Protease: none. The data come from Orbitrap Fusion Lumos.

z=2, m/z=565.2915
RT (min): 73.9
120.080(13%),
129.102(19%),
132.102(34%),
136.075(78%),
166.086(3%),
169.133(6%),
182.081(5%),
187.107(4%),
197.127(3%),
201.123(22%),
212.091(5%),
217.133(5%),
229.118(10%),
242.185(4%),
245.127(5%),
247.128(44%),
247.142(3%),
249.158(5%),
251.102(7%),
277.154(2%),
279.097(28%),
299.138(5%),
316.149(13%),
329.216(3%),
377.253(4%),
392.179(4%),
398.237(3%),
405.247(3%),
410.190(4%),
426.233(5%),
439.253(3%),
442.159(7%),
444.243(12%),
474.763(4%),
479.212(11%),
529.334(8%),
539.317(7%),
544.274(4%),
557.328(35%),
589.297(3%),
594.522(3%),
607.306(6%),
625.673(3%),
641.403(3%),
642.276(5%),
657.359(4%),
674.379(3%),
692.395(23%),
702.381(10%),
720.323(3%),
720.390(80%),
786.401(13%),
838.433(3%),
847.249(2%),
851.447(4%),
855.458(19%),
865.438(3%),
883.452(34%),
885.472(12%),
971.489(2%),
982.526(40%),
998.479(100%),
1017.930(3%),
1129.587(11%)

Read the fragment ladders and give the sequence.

Precursor m/z 565.2915, charge 2+, neutral mass 1128.568 Da.

y series | from C-terminus | start H2O + H+ (19.018):
y1 132.102: +113.084 = L/I
y2 247.128: +115.026 = D
y3 410.190: +163.062 = Y
Delta mass, final y ion to intact peptide (MH+): 719.39 = residues not identified by this step

b ladder from the N-terminus, baseline proton = 1.007:
b2 242.185: +241.178 = possibly K + L/I (order not shown)
b3 329.216: +87.031 = S
b4 444.243: +115.027 = D
b5 557.328: +113.085 = L/I
b6 720.390: +163.062 = Y
b7 883.452: +163.062 = Y
b8 998.479: +115.027 = D
Remaining mass between the last b ion and MH+ - H2O: 113.09 = L/I

From these steps alone: <241.178>SDLYYDL. Each L may be isoleucine.

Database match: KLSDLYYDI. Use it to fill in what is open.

The gap of 241.178 is KL, calculated 241.179.
The whole peptide comes to 1128.570 Da, against 1128.568 measured.

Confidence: 99%
Assigned peaks: y1 132.10; immonium Y 136.08; int. LS 201.12; y2-H2O 229.12; b2 242.19; y2 247.13; int. LY-CO 249.16; int. YD-CO 251.10; int. LY 277.15; int. YD 279.10; int. LSD 316.15; b3 329.22; y3-H2O 392.18; y3 410.19; b4-H2O 426.23; int. YYD 442.16; b4 444.24; int. SDLY 479.21; a5 529.33; b5-H2O 539.32; b5 557.33; a6 692.40; b6-H2O 702.38; b6 720.39; a7 855.46; b7-H2O 865.44; b7 883.45; b8 998.48
Apparently also in the isolation window: FPVEIKSFY (2+, m/z 565.30): y1 182.08; b2 245.13; y4 544.27; y5 657.36; y6 786.40; y7 885.47; y8 982.53